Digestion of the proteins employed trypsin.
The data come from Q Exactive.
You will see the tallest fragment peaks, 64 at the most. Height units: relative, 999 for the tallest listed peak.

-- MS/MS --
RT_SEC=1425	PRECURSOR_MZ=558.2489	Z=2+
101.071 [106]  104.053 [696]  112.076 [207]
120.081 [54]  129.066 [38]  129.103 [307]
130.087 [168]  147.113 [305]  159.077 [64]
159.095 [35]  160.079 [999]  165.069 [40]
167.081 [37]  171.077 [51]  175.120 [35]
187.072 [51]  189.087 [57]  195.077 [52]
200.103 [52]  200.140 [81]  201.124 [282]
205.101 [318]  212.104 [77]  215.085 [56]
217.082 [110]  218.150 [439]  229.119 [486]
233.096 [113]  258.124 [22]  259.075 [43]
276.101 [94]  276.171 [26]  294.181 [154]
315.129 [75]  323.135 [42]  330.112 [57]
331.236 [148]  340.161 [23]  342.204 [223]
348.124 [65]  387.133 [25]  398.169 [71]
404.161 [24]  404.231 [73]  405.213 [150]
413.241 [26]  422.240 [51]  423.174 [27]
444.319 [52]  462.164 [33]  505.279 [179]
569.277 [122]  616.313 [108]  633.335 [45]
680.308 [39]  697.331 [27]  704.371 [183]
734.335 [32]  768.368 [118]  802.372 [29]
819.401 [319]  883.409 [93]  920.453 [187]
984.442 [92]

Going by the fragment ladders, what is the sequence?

At charge 2+, a precursor m/z of 558.2489 gives a neutral mass of 1114.483 Da.

y fragments, read from the C-terminus, starting with one water and one proton (19.018):
y1 147.113: +128.095 = K
y2 294.181: +147.068 = F
y3 422.240: +128.059 = Q
y4 569.277: +147.037 = M(+15.99)
y5 697.331: +128.054 = Q
y6 768.368: +71.037 = A
y7 883.409: +115.041 = D
y8 984.442: +101.033 = T
Taking the last y ion from MH+ leaves 131.05 = M

b ions, from the N-terminus, starting at a proton (1.007):
b2 233.096: +232.089 = a gap that may be M + T (this step gives no order)
b3 348.124: +115.028 = D

Record: peptide MTDAQM[+15.9949]QFK, matched; mass 1114.479 Da, calculated.

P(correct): 0.99
Ion assignments: imm. Q (101.071) | imm. M (104.053) | imm. F (120.081) | y1-18 (129.103) | y1-17 (130.087) | y1 (147.113) | a2 (205.101) | b2-18 (215.085) | b2 (233.096) | y2-18 (276.171) | y2 (294.181) | internal DAQ (315.129) | b3-18 (330.112) | b3 (348.124) | internal QM[+15.9949]Q (404.161) | y3-18 (404.231) | y3-17 (405.213) | y3 (422.240) | internal M[+15.9949]QF (423.174) | internal DAQM[+15.9949] (462.164) | y4-64 (505.279) | y4 (569.277) | y5-64 (633.335) | y5-17 (680.308) | y5 (697.331) | y6-64 (704.371) | y6 (768.368) | y7-64 (819.401) | y7 (883.409) | y8-64 (920.453) | y8 (984.442)